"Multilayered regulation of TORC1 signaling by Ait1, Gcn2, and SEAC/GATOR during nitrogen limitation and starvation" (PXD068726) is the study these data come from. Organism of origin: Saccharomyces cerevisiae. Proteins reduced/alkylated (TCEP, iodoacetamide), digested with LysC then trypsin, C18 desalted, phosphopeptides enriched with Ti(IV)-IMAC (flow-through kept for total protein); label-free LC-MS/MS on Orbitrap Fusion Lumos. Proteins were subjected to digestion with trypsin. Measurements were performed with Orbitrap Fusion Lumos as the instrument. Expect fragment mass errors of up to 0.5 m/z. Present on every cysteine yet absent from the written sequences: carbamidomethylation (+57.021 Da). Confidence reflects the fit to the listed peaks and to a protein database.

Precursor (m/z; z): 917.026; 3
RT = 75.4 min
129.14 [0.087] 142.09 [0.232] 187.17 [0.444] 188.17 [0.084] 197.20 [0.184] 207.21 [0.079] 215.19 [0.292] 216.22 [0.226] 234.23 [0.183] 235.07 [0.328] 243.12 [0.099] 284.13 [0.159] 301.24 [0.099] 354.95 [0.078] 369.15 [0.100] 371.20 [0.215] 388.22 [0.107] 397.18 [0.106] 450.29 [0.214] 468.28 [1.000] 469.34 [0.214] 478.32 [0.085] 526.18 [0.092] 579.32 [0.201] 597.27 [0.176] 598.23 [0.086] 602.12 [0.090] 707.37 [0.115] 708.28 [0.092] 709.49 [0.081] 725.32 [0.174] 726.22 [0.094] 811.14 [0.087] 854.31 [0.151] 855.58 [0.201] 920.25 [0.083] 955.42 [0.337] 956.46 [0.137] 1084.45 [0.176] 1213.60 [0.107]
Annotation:
- 234.23: y2 +SK
- 371.20: y3 +H
- 468.28: y4 +P
- 235.07: y4^2
- 597.27: y5 +E
- 725.32: y6 +Q
- 854.31: y7 +E
- 955.42: y8 +T
- 478.32: y8^2
- 1084.45: y9 +E
- 1213.60: y10 +E
- 215.19: b2 +IT
- 602.12: b6
- 129.14: y1-18
- 450.29: y4-18
- 707.37: y6-18
- 197.20: b2-18
- 284.13: b3-18
- 187.17: a2
- 469.34: y4+i
- 598.23: y5+i
- 726.22: y6+i
- 956.46: y8+i
Suggested sequence: ITSQGDLEADGS[Phospho]S[Phospho]DEETEQEPHSK [likely, 80%] / ITS[Phospho]QGDLEADGS[Phospho]SDEETEQEPHSK [unlikely, 10%] / ITS[Phospho]QGDLEADGSS[Phospho]DEETEQEPHSK [unlikely, 5%]
These differ only in where the modification sits.
Measured neutral mass: 2748.056 Da